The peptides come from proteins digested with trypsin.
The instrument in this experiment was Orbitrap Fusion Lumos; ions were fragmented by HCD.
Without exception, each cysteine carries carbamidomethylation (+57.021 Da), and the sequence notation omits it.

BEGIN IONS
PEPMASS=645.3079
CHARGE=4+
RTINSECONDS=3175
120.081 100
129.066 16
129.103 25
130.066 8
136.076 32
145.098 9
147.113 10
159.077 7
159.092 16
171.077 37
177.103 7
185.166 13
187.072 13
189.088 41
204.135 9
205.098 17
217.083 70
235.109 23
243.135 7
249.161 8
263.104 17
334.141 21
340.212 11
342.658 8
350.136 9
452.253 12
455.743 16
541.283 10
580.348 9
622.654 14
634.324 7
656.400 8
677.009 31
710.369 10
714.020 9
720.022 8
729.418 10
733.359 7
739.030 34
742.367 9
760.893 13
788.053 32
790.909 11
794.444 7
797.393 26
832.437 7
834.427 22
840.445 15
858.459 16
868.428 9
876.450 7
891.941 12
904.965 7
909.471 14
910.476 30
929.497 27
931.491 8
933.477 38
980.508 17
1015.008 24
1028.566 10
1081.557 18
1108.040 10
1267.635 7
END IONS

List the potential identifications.
TDFGEYGEVNKAWTADDVKGFTK
How sure: 99%

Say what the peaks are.
120.081 immonium F, 129.103 y1-H2O, 136.076 immonium Y, 147.113 y1, 159.077 internal GE-CO, 159.092 immonium W, 177.103 internal FG-CO, 187.072 internal GE, 189.088 a2, 205.098 internal FG, 217.083 b2, 235.109 internal DF-CO, 263.104 internal DF, 334.141 internal FGE, 340.212 y6++, 350.136 internal GEY, 452.253 y4, 541.283 y10++, 580.348 y5, 622.654 y17+++, 634.324 y11++, 677.009 y18+++, 720.022 y19+++, 739.030 y20+++, 788.053 y21+++, 790.909 y14++, 794.444 y7, 840.445 y15++, 904.965 y16++, 909.471 y8, 933.477 y17++, 980.508 y9, 1015.008 y18++, 1081.557 y10, 1108.040 y20++, 1267.635 y11